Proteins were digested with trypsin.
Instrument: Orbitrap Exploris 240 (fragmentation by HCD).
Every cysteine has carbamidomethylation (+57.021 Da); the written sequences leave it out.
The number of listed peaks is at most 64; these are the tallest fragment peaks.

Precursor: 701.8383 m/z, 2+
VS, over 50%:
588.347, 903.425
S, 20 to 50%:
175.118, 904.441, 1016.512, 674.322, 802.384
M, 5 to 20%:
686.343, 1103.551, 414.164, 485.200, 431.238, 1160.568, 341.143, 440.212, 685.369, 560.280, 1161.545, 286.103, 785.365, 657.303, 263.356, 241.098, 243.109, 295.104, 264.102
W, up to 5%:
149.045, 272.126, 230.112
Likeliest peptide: GANGSLTQNEQQR
How sure: 0.99
Mods: none
Intensity explained: 49%
Bond coverage: 9 of 12
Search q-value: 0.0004
Peaks accounted for:
y1 175.118
TQ internal 230.112
b3 243.109
y3 431.238
y4 560.280
y5-NH3 657.303
y5 674.322
y6-NH3 785.365
y6 802.384
y7 903.425
y8 1016.512
y9 1103.551
y10 1160.568